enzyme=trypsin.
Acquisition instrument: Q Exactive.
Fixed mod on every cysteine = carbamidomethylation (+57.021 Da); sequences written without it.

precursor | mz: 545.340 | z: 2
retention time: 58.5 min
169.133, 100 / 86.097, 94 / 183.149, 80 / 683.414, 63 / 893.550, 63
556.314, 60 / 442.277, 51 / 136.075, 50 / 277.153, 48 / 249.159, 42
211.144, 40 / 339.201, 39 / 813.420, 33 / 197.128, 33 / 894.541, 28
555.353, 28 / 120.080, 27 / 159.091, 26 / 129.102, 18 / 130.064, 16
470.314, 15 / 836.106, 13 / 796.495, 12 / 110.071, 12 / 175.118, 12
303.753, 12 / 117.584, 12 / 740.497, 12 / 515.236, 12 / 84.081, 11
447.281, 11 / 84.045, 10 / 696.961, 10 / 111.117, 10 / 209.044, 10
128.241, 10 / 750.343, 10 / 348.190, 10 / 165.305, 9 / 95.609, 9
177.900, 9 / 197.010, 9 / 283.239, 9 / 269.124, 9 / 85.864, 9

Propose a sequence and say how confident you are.
PVPIQIPIGR
How sure: almost certain, 99%
Other contenders: none

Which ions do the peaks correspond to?
84.045 imm Q-NH3, 86.097 imm L/I, 169.133 a2, 175.118 y1, 197.128 b2, 339.201 internal-PIQ, 442.277 y4, 447.281 y8 2+, 555.353 y5, 683.414 y6, 796.495 y7, 893.550 y8

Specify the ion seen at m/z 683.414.
The peak at m/z 683.414 is y6: the last 6 residues (QIPIGR), charge 1+.

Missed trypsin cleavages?
No, none.